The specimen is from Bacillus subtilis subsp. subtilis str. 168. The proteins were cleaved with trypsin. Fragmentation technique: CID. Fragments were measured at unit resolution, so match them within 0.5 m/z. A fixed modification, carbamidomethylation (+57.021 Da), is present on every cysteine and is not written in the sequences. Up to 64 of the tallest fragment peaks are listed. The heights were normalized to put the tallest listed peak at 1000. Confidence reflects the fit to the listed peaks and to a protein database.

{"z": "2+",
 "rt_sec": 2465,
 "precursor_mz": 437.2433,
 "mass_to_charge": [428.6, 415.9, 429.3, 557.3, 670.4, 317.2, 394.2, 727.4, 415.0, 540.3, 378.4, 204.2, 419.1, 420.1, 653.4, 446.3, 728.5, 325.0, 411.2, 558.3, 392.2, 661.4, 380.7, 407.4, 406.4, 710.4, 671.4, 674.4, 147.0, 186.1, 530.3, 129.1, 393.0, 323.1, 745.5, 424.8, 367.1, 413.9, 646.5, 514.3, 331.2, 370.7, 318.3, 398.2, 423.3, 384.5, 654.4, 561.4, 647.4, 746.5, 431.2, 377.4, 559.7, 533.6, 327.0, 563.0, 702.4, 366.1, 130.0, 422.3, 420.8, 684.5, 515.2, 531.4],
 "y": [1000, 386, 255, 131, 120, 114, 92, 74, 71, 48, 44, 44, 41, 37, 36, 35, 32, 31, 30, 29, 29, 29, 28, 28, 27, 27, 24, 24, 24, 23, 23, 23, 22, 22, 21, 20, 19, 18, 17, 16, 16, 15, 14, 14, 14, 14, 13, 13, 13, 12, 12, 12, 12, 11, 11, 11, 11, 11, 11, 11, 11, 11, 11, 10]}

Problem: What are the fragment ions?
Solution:
147.0	y1 +K
204.2	y2 +G
317.2	y3 +I
446.3	y4 +E
674.4	y6 +LD
557.3	b4
670.4	b5 +I
727.4	b6 +G
129.1	y1-H2O
186.1	y2-H2O
411.2	b3-NH3
540.3	b4-NH3
653.4	b5-NH3
710.4	b6-NH3
428.6	p-H2O++
558.3	b4 M+1
654.4	b5-NH3 M+1
671.4	b5 M+1
728.5	b6 M+1

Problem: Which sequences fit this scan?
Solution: {"[+43.0058]-RLDEIGK": 0.90}

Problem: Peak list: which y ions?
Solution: y1, y2, y3, y4 and y6.

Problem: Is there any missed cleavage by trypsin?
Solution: n = 1; after R1.

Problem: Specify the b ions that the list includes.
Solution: b4, b5 and b6.

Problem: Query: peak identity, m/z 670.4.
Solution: The peak at m/z 670.4 belongs to b5, i.e. the first 5 residues (RLDEI), charge 1+.